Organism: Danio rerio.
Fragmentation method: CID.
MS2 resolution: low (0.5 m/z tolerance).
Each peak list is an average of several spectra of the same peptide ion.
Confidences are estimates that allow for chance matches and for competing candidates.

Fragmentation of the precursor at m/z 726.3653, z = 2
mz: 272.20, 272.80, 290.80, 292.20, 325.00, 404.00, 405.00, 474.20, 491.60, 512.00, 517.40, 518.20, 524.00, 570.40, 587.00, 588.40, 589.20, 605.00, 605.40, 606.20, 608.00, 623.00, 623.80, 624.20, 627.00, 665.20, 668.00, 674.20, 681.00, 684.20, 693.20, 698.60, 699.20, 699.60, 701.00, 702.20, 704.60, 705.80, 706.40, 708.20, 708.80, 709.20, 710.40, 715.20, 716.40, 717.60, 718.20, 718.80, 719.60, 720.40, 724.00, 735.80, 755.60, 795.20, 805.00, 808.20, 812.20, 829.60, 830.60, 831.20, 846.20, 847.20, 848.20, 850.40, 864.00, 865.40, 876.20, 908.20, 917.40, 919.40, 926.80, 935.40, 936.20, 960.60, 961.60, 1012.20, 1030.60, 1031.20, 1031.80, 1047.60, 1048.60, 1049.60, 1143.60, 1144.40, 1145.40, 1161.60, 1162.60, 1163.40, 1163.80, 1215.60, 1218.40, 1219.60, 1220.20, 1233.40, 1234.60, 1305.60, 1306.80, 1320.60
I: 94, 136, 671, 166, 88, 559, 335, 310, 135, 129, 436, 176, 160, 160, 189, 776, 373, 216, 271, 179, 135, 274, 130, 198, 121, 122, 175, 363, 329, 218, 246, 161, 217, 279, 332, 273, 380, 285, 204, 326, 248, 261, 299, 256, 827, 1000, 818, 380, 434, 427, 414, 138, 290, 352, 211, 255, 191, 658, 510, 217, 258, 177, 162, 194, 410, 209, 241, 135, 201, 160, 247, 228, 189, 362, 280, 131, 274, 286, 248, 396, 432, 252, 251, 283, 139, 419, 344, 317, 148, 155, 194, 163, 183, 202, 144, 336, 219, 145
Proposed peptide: MSADSMLQALLGSK
Match probability: 0.99
Modifications: none | Explained intensity: 33% | Residues whose order the peaks leave open: S2-A3
Fragment ions:
b3-18	272.20
b5-18	474.20
y5	517.40
y6-18	570.40
y6	588.40
y7	716.40
precursor-18^2	717.60
y8	829.60
b9-18	917.40
b9	935.40
y9	960.60
y9 isotope	961.60
y10-17 or b10-18	1030.60
y10	1047.60
b10	1048.60
b10 isotope	1049.60
b11-18	1143.60
b11	1161.60
y11	1162.60
y11 isotope	1163.40
y12-18	1215.60
b12	1218.40
b12 isotope	1219.60
b13	1305.60
y13	1320.60